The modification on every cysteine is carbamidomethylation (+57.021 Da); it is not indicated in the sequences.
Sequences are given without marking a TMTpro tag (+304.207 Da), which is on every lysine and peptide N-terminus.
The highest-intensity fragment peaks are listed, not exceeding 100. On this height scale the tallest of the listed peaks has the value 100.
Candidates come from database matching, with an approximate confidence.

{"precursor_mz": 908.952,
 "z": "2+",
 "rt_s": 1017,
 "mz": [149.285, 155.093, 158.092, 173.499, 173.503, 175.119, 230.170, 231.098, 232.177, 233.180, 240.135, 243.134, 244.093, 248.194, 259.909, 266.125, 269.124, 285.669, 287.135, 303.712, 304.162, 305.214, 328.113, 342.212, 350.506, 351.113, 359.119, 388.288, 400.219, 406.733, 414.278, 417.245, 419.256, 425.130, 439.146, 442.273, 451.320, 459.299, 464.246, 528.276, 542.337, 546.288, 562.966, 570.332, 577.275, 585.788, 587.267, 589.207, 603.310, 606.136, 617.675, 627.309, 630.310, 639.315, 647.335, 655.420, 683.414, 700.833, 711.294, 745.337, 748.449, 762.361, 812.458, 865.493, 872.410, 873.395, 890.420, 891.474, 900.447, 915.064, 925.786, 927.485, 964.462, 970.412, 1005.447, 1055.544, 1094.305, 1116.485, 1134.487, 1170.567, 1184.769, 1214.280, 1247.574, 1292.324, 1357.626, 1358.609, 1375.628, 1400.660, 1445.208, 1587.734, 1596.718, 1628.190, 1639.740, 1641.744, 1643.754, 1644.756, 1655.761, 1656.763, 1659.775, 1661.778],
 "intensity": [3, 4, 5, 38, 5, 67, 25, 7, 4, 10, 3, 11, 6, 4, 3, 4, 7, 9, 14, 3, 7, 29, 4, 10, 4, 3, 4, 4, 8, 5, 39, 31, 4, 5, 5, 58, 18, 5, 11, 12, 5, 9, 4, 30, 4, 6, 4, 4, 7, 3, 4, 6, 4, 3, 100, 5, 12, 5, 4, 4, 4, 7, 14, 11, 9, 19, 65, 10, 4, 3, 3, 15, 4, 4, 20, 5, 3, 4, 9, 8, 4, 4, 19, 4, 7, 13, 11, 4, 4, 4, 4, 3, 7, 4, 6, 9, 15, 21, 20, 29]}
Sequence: HQLEDQDTEIER, 99%
Mods: only the fixed ones; Formula: C69[13C]7H122N20[15N]2O29; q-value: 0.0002; Neutral mass: 1815.889 Da; Order taken from the database: none
Peak identities:
m/z 158.092: y1-17
m/z 175.119: y1
m/z 231.098: internal TE
m/z 243.134: internal LE
m/z 244.093: internal DQ
m/z 287.135: y2-17
m/z 304.162: y2
m/z 305.214: cleaved tag
m/z 359.119: internal DQD
m/z 400.219: y3-17
m/z 414.278: a1
m/z 417.245: y3
m/z 442.273: b1
m/z 528.276: b6^2+
m/z 542.337: a2
m/z 546.288: y4
m/z 570.332: b2
m/z 577.275: b7-17^2+
m/z 585.788: b7^2+
m/z 627.309: b8-18^2+
m/z 630.310: y5-17
m/z 647.335: y5
m/z 655.420: a3
m/z 683.414: b3
m/z 700.833: b9^2+
m/z 745.337: y6-17
m/z 762.361: y6
m/z 812.458: b4
m/z 872.410: y7-18
m/z 873.395: y7-17
m/z 890.420: y7
m/z 900.447: precursor-17^2+
m/z 927.485: b5
m/z 1005.447: y8
m/z 1055.544: b6
m/z 1116.485: y9-18
m/z 1134.487: y9
m/z 1170.567: b7
m/z 1247.574: y10
m/z 1357.626: y11-18
m/z 1358.609: y11-17
m/z 1375.628: y11
m/z 1400.660: b9

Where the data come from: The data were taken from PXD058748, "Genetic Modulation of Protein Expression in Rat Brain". The sample is from Rattus norvegicus. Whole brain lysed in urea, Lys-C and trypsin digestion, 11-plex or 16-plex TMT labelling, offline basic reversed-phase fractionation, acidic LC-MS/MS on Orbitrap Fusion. Experimental condition: material: whole brain. The protein sample was treated with trypsin for digestion. Instrument: Orbitrap Fusion (fragmentation by HCD).